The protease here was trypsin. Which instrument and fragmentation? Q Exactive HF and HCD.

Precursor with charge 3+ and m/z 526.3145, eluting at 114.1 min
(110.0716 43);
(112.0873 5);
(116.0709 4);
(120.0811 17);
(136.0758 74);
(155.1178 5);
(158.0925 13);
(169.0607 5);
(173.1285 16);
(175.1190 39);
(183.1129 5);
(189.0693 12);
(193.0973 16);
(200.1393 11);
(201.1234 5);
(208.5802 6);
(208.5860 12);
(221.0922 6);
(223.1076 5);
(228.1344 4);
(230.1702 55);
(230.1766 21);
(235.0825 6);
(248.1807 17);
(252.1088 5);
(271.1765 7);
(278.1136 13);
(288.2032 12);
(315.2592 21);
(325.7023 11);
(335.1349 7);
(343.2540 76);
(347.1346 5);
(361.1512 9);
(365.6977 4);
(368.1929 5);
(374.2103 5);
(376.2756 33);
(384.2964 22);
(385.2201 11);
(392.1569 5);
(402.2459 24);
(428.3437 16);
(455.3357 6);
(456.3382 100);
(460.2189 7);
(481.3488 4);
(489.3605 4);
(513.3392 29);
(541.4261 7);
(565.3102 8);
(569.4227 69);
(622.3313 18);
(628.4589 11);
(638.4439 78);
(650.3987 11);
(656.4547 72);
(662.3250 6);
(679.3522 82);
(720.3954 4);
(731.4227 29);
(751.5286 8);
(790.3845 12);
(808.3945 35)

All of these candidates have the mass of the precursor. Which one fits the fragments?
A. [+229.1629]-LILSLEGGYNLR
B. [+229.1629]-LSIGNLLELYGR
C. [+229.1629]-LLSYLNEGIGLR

Chosen: A ([+229.1629]-LILSLEGGYNLR). Looking at matched b and y ions, we get 11 for A, 2 for B and 4 for C.

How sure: 0.99
Ion assignments: 175.12 (y(1) +R), 288.20 (y(2) +L), 402.25 (y(3) +N), 565.31 (y(4) +Y), 622.33 (y(5) +G), 679.35 (y(6) +G), 808.39 (y(7) +E), 343.25 (b(1) +[+229.1629]-L), 456.34 (b(2) +I), 569.42 (b(3) +L), 656.45 (b(4) +S), 158.09 (y(1)-NH3), 271.18 (y(2)-NH3), 385.22 (y(3)-NH3), 662.33 (y(6)-NH3), 790.38 (y(7)-H2O), 638.44 (b(4)-H2O), 751.53 (b(5)-H2O), 315.26 (a(1)), 428.34 (a(2)), 541.43 (a(3)), 628.46 (a(4)), 173.13 (int LS-CO), 183.11 (int LS-H2O), 193.10 (int GY-CO), 200.14 (int NL-CO), 201.12 (int LS), 221.09 (int GY), 228.13 (int NL), 278.11 (int YN), 335.13 (int GYN), 392.16 (int GGYN), 112.09 (Imm-R-NH3), 136.08 (Imm-Y), 230.17 (tag ion)